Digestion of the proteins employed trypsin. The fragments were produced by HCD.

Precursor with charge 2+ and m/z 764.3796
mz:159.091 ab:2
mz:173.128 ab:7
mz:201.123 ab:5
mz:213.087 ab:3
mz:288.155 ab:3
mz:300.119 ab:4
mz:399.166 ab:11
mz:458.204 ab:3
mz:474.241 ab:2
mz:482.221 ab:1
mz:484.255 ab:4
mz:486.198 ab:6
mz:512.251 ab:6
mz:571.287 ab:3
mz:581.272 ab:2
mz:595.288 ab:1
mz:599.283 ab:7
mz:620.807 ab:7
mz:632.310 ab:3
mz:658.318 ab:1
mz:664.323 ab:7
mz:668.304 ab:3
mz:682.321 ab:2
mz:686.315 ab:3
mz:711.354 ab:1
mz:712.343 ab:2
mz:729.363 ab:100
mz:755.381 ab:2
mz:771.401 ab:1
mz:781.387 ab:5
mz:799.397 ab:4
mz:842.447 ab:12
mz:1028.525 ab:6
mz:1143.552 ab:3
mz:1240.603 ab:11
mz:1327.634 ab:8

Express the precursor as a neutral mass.
1526.745 Da = 2 × (m/z − 1.00728).

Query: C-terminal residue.
Arginine [R].

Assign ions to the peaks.
474.241 y5, 632.310 y7 +GT, 729.363 y8 +P, 842.447 y9 +I, 1028.525 y10 +W, 1143.552 y11 +D, 1240.603 y12 +P, 620.807 y12 2+, 1327.634 y13 +S, 664.323 y13 2+, 201.123 b2 +TV, 288.155 b3 +S, 686.315 b6 +PDW, 799.397 b7 +I, 711.354 y8-H2O, 712.343 y8-NH3, 482.221 b5-H2O, 668.304 b6-H2O, 781.387 b7-H2O, 173.128 a2, 658.318 a6, 771.401 a7, 755.381 prec-H2O 2+, 213.087 int PD, 300.119 int SPD, 399.166 int PDW, 486.198 int SPDW, 512.251 int PDWI, 159.091 immonium W

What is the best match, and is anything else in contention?
1) TVSPDWIPGTGANGR - very high

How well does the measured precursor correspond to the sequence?
The m/z calculates to 764.3812, so the error is -2.0 ppm.

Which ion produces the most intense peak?
At m/z 729.363: y8, corresponding to the last 8 residues (PGTGANGR), charge 1+.

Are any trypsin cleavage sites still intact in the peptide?
Missed sites: 0.

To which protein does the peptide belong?
FGENESH: predicted gene_2.382 protein (FGENESH: predicted gene_2.382, A0A0K3C9N9, Rhodotorula toruloides), residues 40 to 54; it is shared, with other genes numbering 1.